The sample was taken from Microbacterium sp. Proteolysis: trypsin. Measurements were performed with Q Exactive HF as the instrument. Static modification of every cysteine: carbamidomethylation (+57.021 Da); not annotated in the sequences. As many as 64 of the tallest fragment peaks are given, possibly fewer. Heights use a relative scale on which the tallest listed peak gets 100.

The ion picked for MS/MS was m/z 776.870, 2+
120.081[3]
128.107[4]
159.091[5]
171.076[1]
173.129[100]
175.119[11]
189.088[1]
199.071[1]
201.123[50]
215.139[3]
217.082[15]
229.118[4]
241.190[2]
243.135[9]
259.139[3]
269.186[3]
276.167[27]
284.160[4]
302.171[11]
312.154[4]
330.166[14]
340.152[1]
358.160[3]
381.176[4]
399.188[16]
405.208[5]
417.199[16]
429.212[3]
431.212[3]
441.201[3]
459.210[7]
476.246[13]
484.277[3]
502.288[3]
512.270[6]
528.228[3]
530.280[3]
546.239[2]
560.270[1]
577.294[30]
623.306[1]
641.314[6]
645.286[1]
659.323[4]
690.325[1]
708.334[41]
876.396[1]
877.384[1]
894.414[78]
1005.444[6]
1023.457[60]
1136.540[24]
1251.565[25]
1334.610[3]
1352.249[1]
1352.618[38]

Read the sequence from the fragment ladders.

Precursor m/z = 776.870, charge = 2+, neutral mass = 1551.725 Da.

y ions in order from the C-terminus, measured from water plus a proton (19.018):
y1 175.119: +156.101 = R
y2 276.167: +101.048 = T
y3 405.208: +129.041 = E
y4 476.246: +71.038 = A
y5 577.294: +101.048 = T
y6 708.334: +131.040 = M
y7 894.414: +186.080 = W
y8 1023.457: +129.043 = E
y9 1136.540: +113.083 = L/I
y10 1251.565: +115.025 = D
y11 1352.618: +101.053 = T
From the final y ion to the full peptide (MH+): 200.11 = possibly L/I + S, or T + V (order not shown)

b series | from N-terminus | start H+ (1.007):
b2 201.123: +200.116 = possibly L/I + S, or T + V (order not shown)
b3 302.171: +101.048 = T
b4 417.199: +115.028 = D
b5 530.280: +113.081 = L/I
b6 659.323: +129.043 = E

These steps get as far as <200.116>TDLEWMTAETR, leaving the gaps open. Leu and Ile weigh the same, so both are written L.

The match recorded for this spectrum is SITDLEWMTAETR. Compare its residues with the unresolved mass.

SI accounts for the 200.116 gap (calc. 200.116).
The peptide's calculated mass is 1551.724 Da.

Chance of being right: 99%
Peak annotations: 159.091 Imm-W; 173.129 a2+; 175.119 y1+; 189.088 TD-CO internal; 199.071 TD-H2O internal; 201.123 b2+; 215.139 IT internal; 217.082 TD internal; 229.118 DL internal; 243.135 LE internal; 259.139 y2-NH3+; 276.167 y2+; 284.160 b3-H2O+; 302.171 b3+; 312.154 ITD-H2O internal; 330.166 ITD internal; 340.152 DLE-H2O internal; 358.160 DLE internal; 399.188 b4-H2O+; 405.208 y3+; 417.199 b4+; 429.212 LEW internal; 459.210 TDLE internal; 476.246 y4+; 502.288 a5+; 512.270 b5-H2O+; 530.280 b5+; 560.270 y5-NH3+; 577.294 y5+; 641.314 b6-H2O+; 659.323 b6+; 690.325 y6-H2O+; 708.334 y6+; 876.396 y7-H2O+; 877.384 y7-NH3+; 894.414 y7+; 1005.444 y8-H2O+; 1023.457 y8+; 1136.540 y9+; 1251.565 y10+; 1334.610 y11-H2O+; 1352.618 y11+